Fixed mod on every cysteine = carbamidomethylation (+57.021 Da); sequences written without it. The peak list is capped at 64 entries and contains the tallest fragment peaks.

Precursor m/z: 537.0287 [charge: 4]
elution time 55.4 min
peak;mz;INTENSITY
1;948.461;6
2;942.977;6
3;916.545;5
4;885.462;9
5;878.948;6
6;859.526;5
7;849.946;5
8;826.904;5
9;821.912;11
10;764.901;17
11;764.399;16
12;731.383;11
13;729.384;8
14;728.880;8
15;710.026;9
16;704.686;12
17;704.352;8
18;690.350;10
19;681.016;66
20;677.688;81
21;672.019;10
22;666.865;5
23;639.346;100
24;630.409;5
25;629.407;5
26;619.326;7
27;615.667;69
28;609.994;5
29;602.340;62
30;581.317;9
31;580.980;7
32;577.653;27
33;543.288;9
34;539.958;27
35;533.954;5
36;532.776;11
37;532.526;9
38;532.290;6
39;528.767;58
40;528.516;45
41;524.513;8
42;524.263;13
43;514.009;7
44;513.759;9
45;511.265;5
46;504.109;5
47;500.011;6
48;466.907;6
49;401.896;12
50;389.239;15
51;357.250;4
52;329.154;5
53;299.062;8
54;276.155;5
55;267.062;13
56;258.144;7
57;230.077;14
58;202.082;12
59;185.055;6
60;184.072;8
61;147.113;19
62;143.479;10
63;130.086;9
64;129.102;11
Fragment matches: 129.102 [y1-18], 130.086 [y1-17], 147.113 [y1], 202.082 [a2], 230.077 [b2], 258.144 [y2-18], 276.155 [y2], 389.239 [y3], 401.896 [y10^3], 532.526 [parent-18^4], 532.776 [parent-17^4], 539.958 [y13^3], 577.653 [y14^3], 602.340 [y10^2], 615.667 [y15^3], 639.346 [y16^3], 666.865 [y11^2], 677.688 [y17^3], 731.383 [y12^2]
Assignment: NDANIREEPVRFLSDLEK (confident, 99%)
PTMs: none; Elemental formula: C92H149N27O32; Calculated mass: 2144.0862 Da; Mass error: -0.2 ppm; Share of listed intensity explained: 51%; Cleavages seen: 11 of 17; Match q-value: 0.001; Protein's organism: Caenorhabditis elegans; Precursor neutral mass: 2144.086 Da; Order not shown by the fragments: P9-D15

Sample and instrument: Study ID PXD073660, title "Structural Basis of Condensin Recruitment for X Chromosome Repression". Sample organism: Caenorhabditis elegans. Experimental condition: treatment: BS3 cross-linking; dose: 0.5 mM BS3; extract: in-gel trypsin digest of cross-linked bands. Protease: trypsin. Data were collected on Orbitrap Ascend.